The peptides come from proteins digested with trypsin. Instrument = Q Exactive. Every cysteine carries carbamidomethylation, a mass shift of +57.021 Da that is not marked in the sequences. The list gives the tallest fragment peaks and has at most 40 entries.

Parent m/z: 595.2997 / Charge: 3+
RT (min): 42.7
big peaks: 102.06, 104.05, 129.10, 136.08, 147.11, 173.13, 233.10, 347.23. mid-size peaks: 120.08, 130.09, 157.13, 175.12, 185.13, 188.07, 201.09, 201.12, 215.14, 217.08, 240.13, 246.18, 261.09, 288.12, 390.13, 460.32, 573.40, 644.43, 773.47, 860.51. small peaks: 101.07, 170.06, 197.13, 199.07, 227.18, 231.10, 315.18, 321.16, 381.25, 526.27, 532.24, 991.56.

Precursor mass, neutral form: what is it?
It comes to 1782.877 Da, via (m/z − 1.00728) × 3.

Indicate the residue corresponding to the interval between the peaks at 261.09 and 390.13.
The separation is 129.04, consistent with glutamate (E) at residue mass 129.04.

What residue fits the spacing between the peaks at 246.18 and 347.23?
The residue matching the gap of 101.05 is threonine (T), residue mass 101.05.

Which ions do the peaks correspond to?
y1 +K 147.11 | y2 +V 246.18 | y3 +T 347.23 | y4 +L 460.32 | y5 +L 573.40 | y6 +A 644.43 | y7 +E 773.47 | y8 +S 860.51 | b2 +ME 261.09 | b3 +E 390.13 | y1-H2O 129.10 | y1-NH3 130.09 | a2 233.10 | int AL-CO 157.13 | int TV-CO 173.13 | int AL 185.13 | int LT-H2O 197.13 | int ES-H2O 199.07 | int EA 201.09 | int TV 201.12 | int LT 215.14 | int ES 217.08 | int LL 227.18 | int SEA 288.12 | imm(E) 102.06 | imm(M) 104.05 | imm(Y) 136.08

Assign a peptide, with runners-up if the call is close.
MEEKYNESEALLTVK
Assignment confidence: 99%
Other contenders: -

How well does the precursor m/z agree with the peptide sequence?
The error is +3.5 ppm relative to the theoretical m/z of 595.2976.

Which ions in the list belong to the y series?
y1, y2, y3, y4, y5, y6, y7 and y8.

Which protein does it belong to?
Oligopeptide/dipeptide ABC transporter, ATP-binding protein domain (HMPREF9195_01270, A0AA87NUN2, Treponema medium), residues 1 to 15.